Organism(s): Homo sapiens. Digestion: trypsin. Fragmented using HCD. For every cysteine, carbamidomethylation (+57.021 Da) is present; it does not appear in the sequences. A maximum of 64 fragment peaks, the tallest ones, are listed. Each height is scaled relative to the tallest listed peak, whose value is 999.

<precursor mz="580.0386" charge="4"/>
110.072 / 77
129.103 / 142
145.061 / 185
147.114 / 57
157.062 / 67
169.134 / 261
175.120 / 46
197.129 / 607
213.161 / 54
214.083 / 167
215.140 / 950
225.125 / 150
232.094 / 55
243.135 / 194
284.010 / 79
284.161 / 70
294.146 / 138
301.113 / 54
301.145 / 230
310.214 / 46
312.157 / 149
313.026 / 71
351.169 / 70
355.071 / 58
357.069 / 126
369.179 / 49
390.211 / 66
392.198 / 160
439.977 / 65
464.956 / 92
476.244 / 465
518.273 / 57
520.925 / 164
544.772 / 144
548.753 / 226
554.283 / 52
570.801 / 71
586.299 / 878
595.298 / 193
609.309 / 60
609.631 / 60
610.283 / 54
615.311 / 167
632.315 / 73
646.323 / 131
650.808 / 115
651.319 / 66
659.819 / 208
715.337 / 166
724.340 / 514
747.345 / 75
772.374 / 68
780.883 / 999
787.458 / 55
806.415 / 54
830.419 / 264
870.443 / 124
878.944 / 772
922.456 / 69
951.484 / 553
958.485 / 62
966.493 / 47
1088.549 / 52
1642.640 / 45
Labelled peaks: y1 = 175.12, y4 = 390.21, y5 = 518.27, y7(2+) = 392.20, y9 = 951.48, y9(2+) = 476.24, y10 = 1088.55, y10(2+) = 544.77, y11(2+) = 595.30, y12(2+) = 659.82, y13(2+) = 724.34, y14(2+) = 780.88, y14(3+) = 520.93, y15(2+) = 830.42, y16(2+) = 878.94, y16(3+) = 586.30, y17(2+) = 922.46, y17(3+) = 615.31, b2 = 243.14, y12-H2O(2+) = 650.81, y13-H2O(2+) = 715.34, y14-NH3(2+) = 772.37, b2-H2O = 225.13, b3-H2O = 312.16, b4-H2O = 369.18, a2 = 215.14, internal SG = 145.06, internal PV-CO = 169.13, internal PV = 197.13, internal VL = 213.16, internal SGS-H2O = 214.08, internal SGS = 232.09, internal SPV = 284.16, internal PVL = 310.21, Imm-H = 110.07
Best candidate: ELSGSSPVLEETHPAHQQGASR (99%)
Modified residues: none; Monoisotopic mass: 2316.1095 Da; Mass error: +6.8 ppm; Matched intensity: 78%; Cleavages seen: 14 of 21; Protein match: Lysosomal alpha-glucosidase (GAA, P10253); Location: 41-62; Protein's organism: Homo sapiens; Measured neutral mass: 2316.125 Da; Stretches of unproven order: E1-L2, S3-S5, P14-A15, H16-Q17, G19-S21